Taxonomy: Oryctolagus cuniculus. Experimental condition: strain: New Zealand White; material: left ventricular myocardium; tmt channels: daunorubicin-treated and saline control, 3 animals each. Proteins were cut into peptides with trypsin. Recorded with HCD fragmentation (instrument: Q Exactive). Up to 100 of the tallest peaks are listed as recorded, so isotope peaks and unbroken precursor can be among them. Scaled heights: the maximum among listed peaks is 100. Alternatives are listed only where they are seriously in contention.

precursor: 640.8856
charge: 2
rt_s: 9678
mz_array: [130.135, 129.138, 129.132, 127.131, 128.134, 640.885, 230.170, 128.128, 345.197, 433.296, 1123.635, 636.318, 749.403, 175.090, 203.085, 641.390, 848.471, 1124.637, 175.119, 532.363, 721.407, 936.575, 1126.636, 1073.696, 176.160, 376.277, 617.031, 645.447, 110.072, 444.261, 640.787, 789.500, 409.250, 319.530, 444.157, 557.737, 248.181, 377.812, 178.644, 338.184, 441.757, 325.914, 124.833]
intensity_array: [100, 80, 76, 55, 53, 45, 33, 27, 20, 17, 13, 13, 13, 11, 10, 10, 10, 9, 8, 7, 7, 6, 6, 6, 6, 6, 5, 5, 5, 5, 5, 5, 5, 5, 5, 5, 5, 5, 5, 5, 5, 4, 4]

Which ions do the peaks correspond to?
376.277 -> y1 +K(+229.16); 433.296 -> y2 +G; 532.363 -> y3 +V; 645.447 -> y4 +L; 789.500 -> y6 +SG; 936.575 -> y7 +F; 345.197 -> b1 +(+229.16)-D; 636.318 -> b4 +FSG; 749.403 -> b5 +L; 848.471 -> b6 +V; 721.407 -> a5; 640.885 -> parent^2; 230.170 -> whole tag; 127.131 -> reporter; 128.128 -> reporter; 128.134 -> reporter; 129.132 -> reporter; 129.138 -> reporter; 130.135 -> reporter; 641.390 -> parent^2 iso1

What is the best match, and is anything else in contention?
(+229.16)-DFSGLVGK(+229.16) - 0.99

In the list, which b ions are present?
b1, b4, b5 and b6.

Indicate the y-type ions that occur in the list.
y1, y2, y3, y4, y6 and y7.

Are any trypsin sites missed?
Zero missed sites.

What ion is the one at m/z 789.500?
The annotation at m/z 789.500 is y6, which stands for the last 6 residues (SGLVGK), charge 1+.